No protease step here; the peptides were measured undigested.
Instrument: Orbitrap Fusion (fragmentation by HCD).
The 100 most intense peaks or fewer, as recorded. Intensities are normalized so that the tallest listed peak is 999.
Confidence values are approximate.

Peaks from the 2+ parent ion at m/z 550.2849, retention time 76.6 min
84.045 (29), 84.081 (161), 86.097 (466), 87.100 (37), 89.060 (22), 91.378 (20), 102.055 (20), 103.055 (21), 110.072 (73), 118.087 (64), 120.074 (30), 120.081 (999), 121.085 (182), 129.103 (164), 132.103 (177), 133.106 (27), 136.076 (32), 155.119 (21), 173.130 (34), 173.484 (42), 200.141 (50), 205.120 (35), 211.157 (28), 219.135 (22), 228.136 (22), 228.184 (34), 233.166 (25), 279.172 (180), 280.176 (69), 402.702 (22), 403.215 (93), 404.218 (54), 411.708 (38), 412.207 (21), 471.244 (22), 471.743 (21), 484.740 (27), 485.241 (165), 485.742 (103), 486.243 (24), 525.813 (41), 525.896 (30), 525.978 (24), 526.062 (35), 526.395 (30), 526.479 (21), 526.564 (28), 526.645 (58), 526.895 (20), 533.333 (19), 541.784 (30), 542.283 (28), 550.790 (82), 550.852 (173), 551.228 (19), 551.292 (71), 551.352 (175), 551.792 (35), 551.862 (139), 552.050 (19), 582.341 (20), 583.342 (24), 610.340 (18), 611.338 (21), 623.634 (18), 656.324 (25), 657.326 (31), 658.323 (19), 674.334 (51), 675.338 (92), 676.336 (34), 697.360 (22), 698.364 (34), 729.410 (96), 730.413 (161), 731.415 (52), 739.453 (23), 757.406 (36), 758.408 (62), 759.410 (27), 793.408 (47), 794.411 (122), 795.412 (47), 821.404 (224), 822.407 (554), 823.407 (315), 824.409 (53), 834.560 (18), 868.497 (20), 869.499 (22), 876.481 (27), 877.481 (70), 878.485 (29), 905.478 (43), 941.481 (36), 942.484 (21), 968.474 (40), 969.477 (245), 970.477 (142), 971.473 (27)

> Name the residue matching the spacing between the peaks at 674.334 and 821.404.
They sit 147.070 apart, and that matches phenylalanine (F) (residue mass 147.068).

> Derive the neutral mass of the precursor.
1098.555 Da, calculated as (m/z − 1.00728) × 2.

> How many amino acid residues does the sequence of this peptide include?
9 residues in total.

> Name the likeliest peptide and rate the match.
RVM[Oxidation]PSSFFL
Confidence: 99%
Competing matches: -

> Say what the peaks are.
mz,ion
120.08,immonium F
86.10,immonium L/I
821.40,b7
121.09,immonium F iso1
279.17,y2
132.10,y1
403.22,b3
280.18,y2 iso1
404.22,b3 iso1
674.33,b6
793.41,a7
968.47,b8
87.10,immonium L/I iso1
757.41,b7-CH4SO
228.18,a2
133.11,y1 iso1
484.74,b8 2+
656.32,b6-H2O
697.36,y6
610.34,b6-CH4SO